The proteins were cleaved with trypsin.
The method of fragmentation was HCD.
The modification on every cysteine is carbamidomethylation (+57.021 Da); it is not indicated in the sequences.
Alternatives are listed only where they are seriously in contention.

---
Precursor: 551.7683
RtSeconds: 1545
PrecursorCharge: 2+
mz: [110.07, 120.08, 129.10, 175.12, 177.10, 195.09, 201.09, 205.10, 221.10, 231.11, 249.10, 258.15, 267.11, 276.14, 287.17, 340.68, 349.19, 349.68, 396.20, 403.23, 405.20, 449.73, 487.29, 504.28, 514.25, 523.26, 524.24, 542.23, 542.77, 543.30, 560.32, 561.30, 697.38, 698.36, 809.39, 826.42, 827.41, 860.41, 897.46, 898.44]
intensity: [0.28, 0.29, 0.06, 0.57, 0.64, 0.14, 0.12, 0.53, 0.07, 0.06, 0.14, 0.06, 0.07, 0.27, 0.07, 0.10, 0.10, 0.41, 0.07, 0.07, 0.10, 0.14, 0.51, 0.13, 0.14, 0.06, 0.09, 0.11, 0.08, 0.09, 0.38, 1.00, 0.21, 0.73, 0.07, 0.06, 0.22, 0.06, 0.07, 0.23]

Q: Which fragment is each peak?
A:
- 561.30: y5
- 698.36: y6
- 177.10: a2
- 175.12: y1
- 205.10: b2
- 349.68: y6++
- 120.08: imm(F)
- 110.07: imm(H)
- 276.14: b3
- 898.44: y8
- 827.41: y7
- 514.25: a5
- 249.10: int EH-H2O
- 449.73: y8++
- 195.09: int HG
- 504.28: y4
- 201.09: int AE
- 542.23: b5
- 340.68: y6-H2O++
- 405.20: y7-H2O++
- 542.77: precursor-H2O++
- 403.23: y3
- 267.11: int EH
- 809.39: y7-H2O
- 523.26: y9++

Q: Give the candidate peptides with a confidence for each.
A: GFAEHGTLN(deam)R - confident, 99%

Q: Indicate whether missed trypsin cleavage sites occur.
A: Zero.

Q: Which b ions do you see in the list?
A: b2, b3 and b5.